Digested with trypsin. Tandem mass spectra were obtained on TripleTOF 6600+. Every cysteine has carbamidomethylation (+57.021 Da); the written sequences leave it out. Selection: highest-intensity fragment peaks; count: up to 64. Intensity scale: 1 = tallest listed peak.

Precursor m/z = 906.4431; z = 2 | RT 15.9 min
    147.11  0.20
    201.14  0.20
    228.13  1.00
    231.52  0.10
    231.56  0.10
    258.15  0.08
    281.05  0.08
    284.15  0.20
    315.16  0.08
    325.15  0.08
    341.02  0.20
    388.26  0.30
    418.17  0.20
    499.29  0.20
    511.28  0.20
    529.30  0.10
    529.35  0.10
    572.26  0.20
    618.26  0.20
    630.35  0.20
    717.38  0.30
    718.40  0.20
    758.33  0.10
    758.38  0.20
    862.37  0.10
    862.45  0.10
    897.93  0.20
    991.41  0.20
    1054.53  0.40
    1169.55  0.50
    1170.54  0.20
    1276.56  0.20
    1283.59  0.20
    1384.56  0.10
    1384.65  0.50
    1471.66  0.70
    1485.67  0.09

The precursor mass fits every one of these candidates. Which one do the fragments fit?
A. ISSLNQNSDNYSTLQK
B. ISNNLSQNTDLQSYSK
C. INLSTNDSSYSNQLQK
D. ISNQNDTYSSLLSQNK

C, INLSTNDSSYSNQLQK. Matched ions (b and y): 3 for A, 2 for B, 12 for C and 2 for D.

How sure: almost certain, 99%
Peak assignments:
147.11: y1
228.13: b2
315.16: int(NLS)
388.26: y3
499.29: y4-17
511.28: b5-18
529.30: b5
630.35: y5
717.38: y6
758.38: b7
862.45: y7-18
897.93: precursor-17(2+)
1054.53: y9
1169.55: y10
1283.59: y11
1384.65: y12
1471.66: y13